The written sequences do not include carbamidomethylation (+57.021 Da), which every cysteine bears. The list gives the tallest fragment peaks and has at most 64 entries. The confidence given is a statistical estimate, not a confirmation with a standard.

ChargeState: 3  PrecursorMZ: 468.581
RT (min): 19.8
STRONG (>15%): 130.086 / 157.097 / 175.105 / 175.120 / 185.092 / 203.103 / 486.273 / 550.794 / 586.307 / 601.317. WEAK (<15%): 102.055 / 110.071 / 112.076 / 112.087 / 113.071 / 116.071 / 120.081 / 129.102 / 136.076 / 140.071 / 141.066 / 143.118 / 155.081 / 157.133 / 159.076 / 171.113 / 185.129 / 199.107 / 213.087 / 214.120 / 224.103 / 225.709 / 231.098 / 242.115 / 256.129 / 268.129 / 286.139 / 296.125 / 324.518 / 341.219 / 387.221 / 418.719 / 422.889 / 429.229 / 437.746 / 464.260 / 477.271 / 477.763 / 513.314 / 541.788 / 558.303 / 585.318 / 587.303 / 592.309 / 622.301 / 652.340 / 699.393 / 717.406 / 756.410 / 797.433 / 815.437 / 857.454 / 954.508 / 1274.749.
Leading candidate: TTTEPTGISANRR (0.99)
Theoretical neutral mass: 1402.7165 Da; Intensity explained: 64%; Backbone bonds with an ion: 6 of 12; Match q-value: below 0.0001; Order not fixed by the main ion series: G7-R12
Peak labels: 102.055 immonium E, 112.087 immonium R-NH3, 141.066 TG-H2O internal, 143.118 GI-CO internal, 159.076 TG internal, 171.113 GI internal, 175.105 a2, 175.120 y1, 185.092 b2-H2O, 199.107 PT internal, 203.103 b2, 213.087 TE-H2O internal, 231.098 TE internal, 256.129 PTG internal, 286.139 b3-H2O, 387.221 y7^2, 429.229 y8-NH3^2, 437.746 y8^2, 477.271 y9-H2O^2, 477.763 y9-NH3^2, 486.273 y9^2, 541.788 y10-H2O^2, 550.794 y10^2, 585.318 y5-H2O, 586.307 y5-NH3, 592.309 y11-H2O^2, 601.317 y11^2, 699.393 y6-NH3, 756.410 y7-NH3, 857.454 y8-NH3, 954.508 y9-NH3

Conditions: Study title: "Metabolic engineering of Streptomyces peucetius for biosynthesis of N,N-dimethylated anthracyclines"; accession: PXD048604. Source organism: Streptomyces peucetius subsp. caesius. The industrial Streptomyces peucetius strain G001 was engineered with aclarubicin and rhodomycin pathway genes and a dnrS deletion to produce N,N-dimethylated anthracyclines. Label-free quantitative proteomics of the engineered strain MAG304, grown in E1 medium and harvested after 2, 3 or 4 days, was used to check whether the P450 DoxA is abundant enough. Digestion of the proteins employed trypsin. Instrument and fragmentation method: Q Exactive HF, HCD.